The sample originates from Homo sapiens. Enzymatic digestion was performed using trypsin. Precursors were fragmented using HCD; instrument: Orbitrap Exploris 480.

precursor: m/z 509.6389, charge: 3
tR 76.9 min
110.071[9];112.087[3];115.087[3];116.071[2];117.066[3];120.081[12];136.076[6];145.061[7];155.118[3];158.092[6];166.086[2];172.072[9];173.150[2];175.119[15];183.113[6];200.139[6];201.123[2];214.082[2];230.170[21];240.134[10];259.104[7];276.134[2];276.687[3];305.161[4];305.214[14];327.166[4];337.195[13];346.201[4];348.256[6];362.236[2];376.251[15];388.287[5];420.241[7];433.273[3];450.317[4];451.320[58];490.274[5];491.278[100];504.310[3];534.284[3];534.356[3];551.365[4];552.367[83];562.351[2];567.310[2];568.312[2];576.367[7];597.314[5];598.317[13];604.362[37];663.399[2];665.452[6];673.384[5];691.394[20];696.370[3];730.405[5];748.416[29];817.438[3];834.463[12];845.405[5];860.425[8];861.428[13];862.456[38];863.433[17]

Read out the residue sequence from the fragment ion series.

The precursor m/z of 509.6389 at charge 3+ translates to a neutral mass of 1525.895 Da.

From the C-terminus, the y series, with water plus one proton (19.018) as its origin:
y1 451.320: +432.302 = K(+304.21)
y2 552.367: +101.047 = T
y3 665.452: +113.085 = L/I
Intact peptide (MH+) less the final y ion: 861.45 = an unresolved gap

b ladder (N-terminus first), start = proton (1.007):
b1 376.251: +375.244 = A with the terminal +304.21
b2 491.278: +115.027 = D
b3 604.362: +113.084 = L/I
b4 691.394: +87.032 = S
b5 748.416: +57.022 = G
b6 862.456: +114.040 = N
The gap from the last b ion to the whole peptide (MH+, less water) is 646.44, which corresponds to an unresolved gap

Calculated mass 1525.896 Da; matched peptide (tmtpro)-ADISGNITK(tmtpro). The ladders do not distinguish L from I.

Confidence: 0.99
Peaks accounted for:
| m/z | ion |
|---|---|
| 451.320 | y1+ |
| 552.367 | y2+ |
| 276.687 | y2++ |
| 665.452 | y3+ |
| 376.251 | b1+ |
| 491.278 | b2+ |
| 604.362 | b3+ |
| 691.394 | b4+ |
| 748.416 | b5+ |
| 862.456 | b6+ |
| 534.356 | y2-H2O+ |
| 673.384 | b4-H2O+ |
| 730.405 | b5-H2O+ |
| 348.256 | a1+ |
| 576.367 | a3+ |
| 663.399 | a4+ |
| 834.463 | a6+ |
| 117.066 | internal-SG-CO |
| 145.061 | internal-SG |
| 172.072 | internal-GN |
| 183.113 | internal-IS-H2O |
| 201.123 | internal-IS |
| 259.104 | internal-SGN |
| 305.214 | whole tag |